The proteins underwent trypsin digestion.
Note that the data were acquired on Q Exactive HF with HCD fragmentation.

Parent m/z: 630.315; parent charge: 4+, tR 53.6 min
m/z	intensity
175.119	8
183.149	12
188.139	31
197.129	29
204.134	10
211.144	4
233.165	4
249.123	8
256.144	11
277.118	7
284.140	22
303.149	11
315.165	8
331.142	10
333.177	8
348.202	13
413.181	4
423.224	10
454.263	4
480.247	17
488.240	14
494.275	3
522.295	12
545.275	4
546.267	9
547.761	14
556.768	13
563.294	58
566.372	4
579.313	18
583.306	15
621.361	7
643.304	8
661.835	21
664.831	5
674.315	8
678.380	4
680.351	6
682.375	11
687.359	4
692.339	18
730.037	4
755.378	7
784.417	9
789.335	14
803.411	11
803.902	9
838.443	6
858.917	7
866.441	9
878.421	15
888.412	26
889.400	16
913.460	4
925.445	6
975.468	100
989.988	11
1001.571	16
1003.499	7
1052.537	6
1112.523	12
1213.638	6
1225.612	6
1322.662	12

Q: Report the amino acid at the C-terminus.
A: Arginine, R.

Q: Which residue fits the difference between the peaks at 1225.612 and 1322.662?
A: Measured gap 97.050 versus residue mass 97.053: a match to proline (P).

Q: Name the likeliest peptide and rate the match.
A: (+57.02)-LC(+57.02)PLKDEPWPIHPWEPGSFR (prob. 85%) / none of these (prob. 15%)

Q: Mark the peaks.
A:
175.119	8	y_1
183.149	12	internal PL-CO
188.139	31	?
197.129	29	?
204.134	10	?
211.144	4	internal PL
233.165	4	?
249.123	8	?
256.144	11	internal PW-CO
277.118	7	?
284.140	22	internal PW
303.149	11	a_2
315.165	8	?
331.142	10	b_2
333.177	8	?
348.202	13	internal PIH
413.181	4	internal EPW
423.224	10	?
454.263	4	?
480.247	17	?
488.240	14	y_8++
494.275	3	internal PWPI
522.295	12	?
545.275	4	y_5-H2O
546.267	9	y_5-NH3
547.761	14	y_9-H2O++
556.768	13	y_9++
563.294	58	y_5
566.372	4	?
579.313	18	?
583.306	15	internal PLKDE
621.361	7	?
643.304	8	?
661.835	21	y_11++
664.831	5	?
674.315	8	y_6-H2O
678.380	4	?
680.351	6	?
682.375	11	?
687.359	4	?
692.339	18	y_6
730.037	4	y_18+++
755.378	7	?
784.417	9	b_6
789.335	14	?
803.411	11	y_13++
803.902	9	?
838.443	6	?
858.917	7	y_14-H2O++
866.441	9	?
878.421	15	y_7
888.412	26	?
889.400	16	?
913.460	4	b_7
925.445	6	y_15++
975.468	100	y_8
989.988	11	?
1001.571	16	?
1003.499	7	?
1052.537	6	?
1112.523	12	y_9
1213.638	6	?
1225.612	6	y_10
1322.662	12	y_11

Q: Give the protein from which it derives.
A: Large ribosomal subunit protein uL3m (MRPL3, P09001), residues 77 to 96.

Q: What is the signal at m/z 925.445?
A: The signal at m/z 925.445 corresponds to y_15++, namely the last 15 residues (DEPWPIHPWEPGSFR), charge 2+.